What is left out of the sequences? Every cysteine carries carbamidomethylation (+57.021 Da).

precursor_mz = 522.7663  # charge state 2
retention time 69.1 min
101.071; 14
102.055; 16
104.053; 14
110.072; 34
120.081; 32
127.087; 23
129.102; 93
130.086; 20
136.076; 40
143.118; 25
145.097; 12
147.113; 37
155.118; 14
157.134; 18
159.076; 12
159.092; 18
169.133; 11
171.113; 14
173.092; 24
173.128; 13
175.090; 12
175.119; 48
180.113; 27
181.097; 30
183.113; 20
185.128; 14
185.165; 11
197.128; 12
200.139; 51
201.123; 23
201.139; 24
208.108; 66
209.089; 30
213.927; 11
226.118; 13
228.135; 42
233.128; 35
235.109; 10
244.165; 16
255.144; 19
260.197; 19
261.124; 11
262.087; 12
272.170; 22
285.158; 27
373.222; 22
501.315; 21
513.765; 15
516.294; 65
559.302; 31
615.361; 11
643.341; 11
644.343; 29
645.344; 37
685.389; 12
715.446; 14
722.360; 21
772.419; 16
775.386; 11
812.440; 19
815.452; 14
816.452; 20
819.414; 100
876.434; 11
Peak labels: a1 (101.07); Imm-Y (136.08); Imm-W (159.09); y1 (175.12); b2-H2O (208.11); b2-NH3 (209.09); b2 (226.12); y2-NH3 (255.14); y2 (272.17); y3 (373.22); p-H2O++ (513.77); y4 (559.30); y5 (722.36); y6 (819.41)
Possible peptides:
#1 QPPYWTPR 0.99
Mods: none; Monoisotopic mass: 1043.5189 Da; Precursor error: -0.8 ppm; Bonds covered: 6 of 7; From protein: Uncharacterized protein (DPMN_123726, A0A9D4JVG6); Neutral mass: 1043.518 Da; Order taken from the database: Q1-P2

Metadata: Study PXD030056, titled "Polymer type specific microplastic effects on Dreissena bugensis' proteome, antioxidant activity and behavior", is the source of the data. The sample material stems from Dreissena rostriformis bugensis. Recorded for this sample: material: digestive gland. Cleaved with trypsin. The experiment used Q Exactive HF-X as its mass spectrometer.